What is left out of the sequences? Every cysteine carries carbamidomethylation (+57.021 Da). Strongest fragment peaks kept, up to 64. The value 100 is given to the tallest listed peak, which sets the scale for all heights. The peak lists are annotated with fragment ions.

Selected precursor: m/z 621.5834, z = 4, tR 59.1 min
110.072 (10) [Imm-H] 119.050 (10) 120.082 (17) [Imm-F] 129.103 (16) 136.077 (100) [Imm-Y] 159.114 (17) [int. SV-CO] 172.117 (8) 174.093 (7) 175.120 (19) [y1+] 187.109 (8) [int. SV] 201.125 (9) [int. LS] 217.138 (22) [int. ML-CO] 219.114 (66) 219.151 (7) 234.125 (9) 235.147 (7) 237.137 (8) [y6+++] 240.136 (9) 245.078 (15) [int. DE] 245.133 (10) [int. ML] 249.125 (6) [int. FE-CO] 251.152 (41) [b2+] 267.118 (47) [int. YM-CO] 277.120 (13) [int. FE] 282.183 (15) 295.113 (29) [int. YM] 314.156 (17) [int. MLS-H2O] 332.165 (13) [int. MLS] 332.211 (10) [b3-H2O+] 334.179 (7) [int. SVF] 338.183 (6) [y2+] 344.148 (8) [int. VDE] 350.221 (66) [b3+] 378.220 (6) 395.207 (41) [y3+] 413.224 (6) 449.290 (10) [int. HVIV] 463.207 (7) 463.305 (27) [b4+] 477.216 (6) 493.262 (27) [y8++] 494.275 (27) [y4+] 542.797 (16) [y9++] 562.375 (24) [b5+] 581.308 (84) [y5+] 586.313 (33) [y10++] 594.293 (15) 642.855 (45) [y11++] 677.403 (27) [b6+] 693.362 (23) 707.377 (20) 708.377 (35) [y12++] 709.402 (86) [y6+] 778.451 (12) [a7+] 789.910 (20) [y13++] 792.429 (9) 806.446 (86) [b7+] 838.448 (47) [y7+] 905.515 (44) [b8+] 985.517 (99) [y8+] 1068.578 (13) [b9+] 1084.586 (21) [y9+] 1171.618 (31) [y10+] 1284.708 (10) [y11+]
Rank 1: LHVIVDEVYMLSVFEKSVGYR
Est. probability: 0.99
PTMs: none | Calculated monoisotopic mass: 2482.2930 Da | Intensity explained: 85% | Protein: 1-aminocyclopropane-1-carboxylate synthase-like protein 1 (ACCS, Q96QU6) | Protein's organism: Homo sapiens | Neutral mass: 2482.304 Da | Residues whose order the peaks leave open: L1-H2

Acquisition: The analysed material came from Homo sapiens. The enzyme used for digestion was trypsin. The fragments were produced by HCD.